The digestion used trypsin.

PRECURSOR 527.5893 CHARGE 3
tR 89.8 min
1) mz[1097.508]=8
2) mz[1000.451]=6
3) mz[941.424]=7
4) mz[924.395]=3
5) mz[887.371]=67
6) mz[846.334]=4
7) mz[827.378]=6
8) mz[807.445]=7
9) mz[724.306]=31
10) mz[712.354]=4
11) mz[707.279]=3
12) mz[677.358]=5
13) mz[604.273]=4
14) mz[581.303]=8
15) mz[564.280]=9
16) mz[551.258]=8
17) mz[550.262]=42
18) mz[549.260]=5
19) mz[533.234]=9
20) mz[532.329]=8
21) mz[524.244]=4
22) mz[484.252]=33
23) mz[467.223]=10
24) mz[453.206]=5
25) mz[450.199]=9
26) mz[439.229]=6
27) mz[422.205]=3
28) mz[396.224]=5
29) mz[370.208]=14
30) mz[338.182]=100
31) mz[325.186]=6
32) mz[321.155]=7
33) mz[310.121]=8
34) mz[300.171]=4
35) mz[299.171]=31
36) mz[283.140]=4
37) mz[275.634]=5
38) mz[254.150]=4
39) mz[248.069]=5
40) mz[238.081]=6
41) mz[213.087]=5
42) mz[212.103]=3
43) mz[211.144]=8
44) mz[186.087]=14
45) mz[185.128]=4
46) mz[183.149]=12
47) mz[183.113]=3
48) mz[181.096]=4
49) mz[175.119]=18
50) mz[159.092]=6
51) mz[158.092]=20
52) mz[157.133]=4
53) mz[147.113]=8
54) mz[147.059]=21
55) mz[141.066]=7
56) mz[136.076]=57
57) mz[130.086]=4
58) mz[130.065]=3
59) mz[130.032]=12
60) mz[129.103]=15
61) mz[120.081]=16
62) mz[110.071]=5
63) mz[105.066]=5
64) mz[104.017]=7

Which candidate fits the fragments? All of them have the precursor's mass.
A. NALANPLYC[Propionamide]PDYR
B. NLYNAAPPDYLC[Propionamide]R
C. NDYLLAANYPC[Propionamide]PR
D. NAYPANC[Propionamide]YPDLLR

The answer is A.

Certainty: probable
Fragment annotation:
136.076 → Imm-Y
157.133 → int(AL-CO)
158.092 → a(2)
175.119 → y(1)
183.149 → int(PL-CO)
185.128 → int(AL)
186.087 → b(2)
211.144 → int(PL)
212.103 → int(NP)
213.087 → int(PD)
275.634 → y(4)++
283.140 → int(ANP)
299.171 → b(3)
321.155 → y(2)-NH3
325.186 → int(NPL)
338.182 → y(2)
370.208 → b(4)
396.224 → int(LANP)
453.206 → y(3)
467.223 → b(5)-NH3
484.252 → b(5)
533.234 → y(4)-NH3
549.260 → y(8)++
550.262 → y(4)
564.280 → b(6)-NH3
581.303 → b(6)
677.358 → b(7)-NH3
707.279 → y(5)-NH3
724.306 → y(5)
887.371 → y(6)
1000.451 → y(7)
1097.508 → y(8)